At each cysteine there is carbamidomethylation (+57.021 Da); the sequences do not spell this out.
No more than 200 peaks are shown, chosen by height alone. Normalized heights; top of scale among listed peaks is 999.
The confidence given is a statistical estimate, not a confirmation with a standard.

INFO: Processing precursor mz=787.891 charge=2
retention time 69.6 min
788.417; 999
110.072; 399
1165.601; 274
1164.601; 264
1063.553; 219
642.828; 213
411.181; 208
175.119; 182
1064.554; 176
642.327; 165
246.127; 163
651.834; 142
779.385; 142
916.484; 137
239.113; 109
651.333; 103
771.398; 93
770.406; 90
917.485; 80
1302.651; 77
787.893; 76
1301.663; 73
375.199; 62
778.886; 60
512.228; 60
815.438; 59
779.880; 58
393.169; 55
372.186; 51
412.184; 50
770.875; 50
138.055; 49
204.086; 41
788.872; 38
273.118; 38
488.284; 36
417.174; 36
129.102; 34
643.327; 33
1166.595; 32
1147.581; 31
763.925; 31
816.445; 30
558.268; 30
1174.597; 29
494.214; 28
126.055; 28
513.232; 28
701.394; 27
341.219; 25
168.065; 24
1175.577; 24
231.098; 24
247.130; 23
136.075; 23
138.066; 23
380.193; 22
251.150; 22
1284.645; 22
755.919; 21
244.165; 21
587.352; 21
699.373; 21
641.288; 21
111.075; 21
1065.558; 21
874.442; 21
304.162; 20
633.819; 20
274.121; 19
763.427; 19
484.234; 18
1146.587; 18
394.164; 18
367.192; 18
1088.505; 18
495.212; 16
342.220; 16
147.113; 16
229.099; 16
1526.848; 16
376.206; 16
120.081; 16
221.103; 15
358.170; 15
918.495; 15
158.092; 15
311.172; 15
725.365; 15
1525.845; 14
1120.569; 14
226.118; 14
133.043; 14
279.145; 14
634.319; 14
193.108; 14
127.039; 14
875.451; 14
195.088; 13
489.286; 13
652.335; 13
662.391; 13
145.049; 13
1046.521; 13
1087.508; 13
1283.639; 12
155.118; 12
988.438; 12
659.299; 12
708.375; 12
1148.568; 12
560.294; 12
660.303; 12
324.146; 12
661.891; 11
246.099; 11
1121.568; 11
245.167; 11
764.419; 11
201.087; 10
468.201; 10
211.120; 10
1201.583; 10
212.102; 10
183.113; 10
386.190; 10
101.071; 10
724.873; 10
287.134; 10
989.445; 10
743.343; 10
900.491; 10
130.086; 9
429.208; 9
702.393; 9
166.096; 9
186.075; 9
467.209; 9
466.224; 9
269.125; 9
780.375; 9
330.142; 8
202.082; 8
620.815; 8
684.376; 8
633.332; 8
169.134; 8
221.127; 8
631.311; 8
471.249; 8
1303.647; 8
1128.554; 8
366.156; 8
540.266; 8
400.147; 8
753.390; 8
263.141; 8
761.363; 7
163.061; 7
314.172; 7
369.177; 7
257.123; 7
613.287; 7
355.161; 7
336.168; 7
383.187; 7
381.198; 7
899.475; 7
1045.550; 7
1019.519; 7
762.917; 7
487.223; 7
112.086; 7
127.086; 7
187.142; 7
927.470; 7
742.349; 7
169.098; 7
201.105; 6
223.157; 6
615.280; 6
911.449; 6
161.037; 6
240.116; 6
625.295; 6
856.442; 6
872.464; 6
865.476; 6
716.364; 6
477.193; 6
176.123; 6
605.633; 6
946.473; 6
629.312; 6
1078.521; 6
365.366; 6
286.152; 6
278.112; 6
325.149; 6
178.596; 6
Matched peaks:
110.07  imm. H
111.08  imm. H 13C
112.09  imm. R-NH3
120.08  imm. F
133.04  a_1
158.09  y_1-NH3
175.12  y_1
176.12  y_1 13C
201.09  int. AE
211.12  int. HT-CO
221.10  int. HT-H2O
223.16  int. LH-CO
239.11  int. HT
240.12  int. HT 13C
246.13  a_2
247.13  a_2 13C
251.15  int. LH
286.15  y_2-H2O
287.13  y_2-NH3
304.16  y_2
314.17  int. IAE
330.14  int. TNN
358.17  y_3-NH3
375.20  y_3
376.21  y_3 13C
383.19  a_3
393.17  b_3-H2O
411.18  b_3
412.18  b_3 13C
429.21  int. TNNV
484.23  a_4
488.28  y_4
489.29  y_4 13C
494.21  b_4-H2O
512.23  b_4
513.23  b_4 13C
587.35  y_5
641.29  b_5-H2O
642.33  y_11-H2O^2
642.83  y_11-H2O^2 13C
643.33  y_11-H2O^2 13C2
651.33  y_11^2
651.83  y_11^2 13C
652.34  y_11^2 13C2
659.30  b_5
701.39  y_6
702.39  y_6 13C
778.89  precursor-H2O^2
779.39  precursor-NH3^2
787.89  precursor^2
815.44  y_7
816.45  y_7 13C
916.48  y_8
917.49  y_8 13C
918.50  y_8 13C2
988.44  b_8
989.45  b_8 13C
1045.55  y_9-H2O
1046.52  y_9-NH3
1063.55  y_9
1064.55  y_9 13C
1065.56  y_9 13C2
1087.51  b_9
1146.59  y_10-H2O
1147.58  y_10-NH3
1164.60  y_10
1165.60  y_10 13C
1166.60  y_10 13C2
1283.64  y_11-H2O
1284.65  y_11-NH3
1301.66  y_11
Top candidate: CLHTFTNNVIAER [99%]
PTMs: only the fixed ones | Formula: C67H107N21O21S | Calculated mass: 1573.7671 Da | Share of listed intensity explained: 58% | Bonds covered: 11 of 12 | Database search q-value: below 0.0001 | Order not fixed by the main ion series: C1-L2

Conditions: Organism of origin: Mus musculus. Conditions of this sample: genotype: wild type; material: intestine; extract: integral membrane fraction (carbonate-extracted); time: adult. Proteolytic enzyme: trypsin.